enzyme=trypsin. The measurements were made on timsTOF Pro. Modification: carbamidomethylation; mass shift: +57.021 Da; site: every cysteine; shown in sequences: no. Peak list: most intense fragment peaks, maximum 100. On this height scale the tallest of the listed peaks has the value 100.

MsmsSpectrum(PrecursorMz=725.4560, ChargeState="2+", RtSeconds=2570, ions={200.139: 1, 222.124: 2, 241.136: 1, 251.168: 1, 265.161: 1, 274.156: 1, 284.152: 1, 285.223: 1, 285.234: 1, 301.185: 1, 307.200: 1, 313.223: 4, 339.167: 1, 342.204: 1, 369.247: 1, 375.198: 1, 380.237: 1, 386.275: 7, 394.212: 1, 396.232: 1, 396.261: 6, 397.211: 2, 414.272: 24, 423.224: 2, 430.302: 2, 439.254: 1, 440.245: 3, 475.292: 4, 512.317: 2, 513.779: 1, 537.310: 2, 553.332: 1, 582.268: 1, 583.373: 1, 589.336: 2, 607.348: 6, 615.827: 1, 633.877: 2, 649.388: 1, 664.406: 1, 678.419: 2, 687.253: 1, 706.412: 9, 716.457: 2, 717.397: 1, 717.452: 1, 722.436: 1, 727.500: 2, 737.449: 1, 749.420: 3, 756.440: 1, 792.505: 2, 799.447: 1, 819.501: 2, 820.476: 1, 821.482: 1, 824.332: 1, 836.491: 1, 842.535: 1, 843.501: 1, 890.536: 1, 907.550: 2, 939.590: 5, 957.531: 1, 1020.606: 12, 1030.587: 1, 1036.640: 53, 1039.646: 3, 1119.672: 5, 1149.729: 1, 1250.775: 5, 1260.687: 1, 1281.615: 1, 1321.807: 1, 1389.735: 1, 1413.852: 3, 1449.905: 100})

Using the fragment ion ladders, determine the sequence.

Neutral precursor mass: 1448.897 Da, from m/z 725.4560 at charge 2+.

The y series is read from the C-terminus and starts from water plus a proton (19.018):
y 430.302: +411.284 = a gap, not read here
y 727.500: +297.198 = a gap, not read here
y 842.535: +115.035 = D
y 939.590: +97.055 = P
y 1036.640: +97.050 = P
y 1149.729: +113.089 = L/I
y 1250.775: +101.046 = T
y 1321.807: +71.032 = A
Last y -> MH+ (whole peptide): 128.10 = K

Series: b; read from: N-terminus; start: a proton (1.007):
b2 200.139: +199.132 = a gap that may be A + K (this step gives no order)
b3 301.185: +101.046 = T
b4 414.272: +113.087 = L/I
b 836.491: +422.219 = a gap, not read here
b 1020.606: +184.115 = a gap that may be A + L/I (this step gives no order)
b 1119.672: +99.066 = V
(MH+ - H2O) less the final b ion: 312.22 = a gap consistent with R + R

b 836.491 plus y 727.500 differs from the neutral mass plus two protons by 113.08 = L/I

Sequence with mass gaps: KATLPPDL[184.115]V[312.22]. Mass does not tell L from I, so L stands for either.

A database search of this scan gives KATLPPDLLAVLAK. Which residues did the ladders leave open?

- LA: calculated 184.121, observed 184.115
- LAK: calculated 312.216, observed 312.22
Calculated mass 1448.897 Da; observed 1448.897 Da.

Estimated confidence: confident
Identified fragments: {"p+": 1449.91, "y10+": 1036.64, "b4+": 414.27, "b10+": 1020.61, "a4+": 386.28, "int(PPDLLA)": 607.35, "b4-H2O+": 396.26, "y12+": 1250.78, "b11+": 1119.67, "y9+": 939.59, "y3-H2O+": 313.22, "b9++": 475.29, "int(LPPD)": 423.22, "p-H2O++": 716.46, "y4+": 430.30, "y7+": 727.50, "b2+": 200.14, "y8+": 842.54, "y11+": 1149.73, "b8+": 836.49, "int(PDLL)": 439.25, "int(DLL)": 342.20, "y13+": 1321.81, "b3+": 301.19}